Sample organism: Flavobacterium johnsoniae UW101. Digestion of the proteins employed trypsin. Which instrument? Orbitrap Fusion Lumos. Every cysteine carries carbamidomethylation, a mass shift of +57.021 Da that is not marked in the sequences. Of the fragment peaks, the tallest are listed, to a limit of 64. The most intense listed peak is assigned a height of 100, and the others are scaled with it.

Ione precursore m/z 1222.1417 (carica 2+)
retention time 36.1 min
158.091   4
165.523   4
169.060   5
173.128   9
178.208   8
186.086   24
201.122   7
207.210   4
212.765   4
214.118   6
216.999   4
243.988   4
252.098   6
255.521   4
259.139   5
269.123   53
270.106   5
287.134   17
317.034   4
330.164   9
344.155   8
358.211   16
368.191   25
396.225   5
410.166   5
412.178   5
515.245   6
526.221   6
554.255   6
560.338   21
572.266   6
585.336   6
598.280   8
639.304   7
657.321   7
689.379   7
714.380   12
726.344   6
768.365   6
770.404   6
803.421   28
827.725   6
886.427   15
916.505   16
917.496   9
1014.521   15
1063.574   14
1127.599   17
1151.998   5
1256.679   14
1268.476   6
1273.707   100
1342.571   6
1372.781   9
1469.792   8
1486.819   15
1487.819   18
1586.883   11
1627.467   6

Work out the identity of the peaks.
- 158.091: a2
- 169.060: b2-NH3
- 173.128: int TV-CO
- 186.086: b2
- 201.122: int TV
- 214.118: int NV
- 259.139: a3
- 269.123: b3-H2O
- 270.106: b3-NH3
- 287.134: b3
- 330.164: int TVE
- 344.155: int TGAN
- 358.211: int PLF
- 368.191: b4-H2O
- 515.245: b5
- 560.338: y5
- 585.336: int PLFIN
- 598.280: b6-H2O
- 689.379: y6
- 714.380: int PLFINE
- 726.344: b8-H2O
- 803.421: y7
- 916.505: y8
- 1063.574: y9
- 1256.679: y11-NH3
- 1273.707: y11
- 1372.781: y12
- 1469.792: y13-NH3
- 1486.819: y13
- 1487.819: y13 isotope

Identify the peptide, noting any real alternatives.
{"NATVETGANVNVPLFINEGDKIK": "secure"}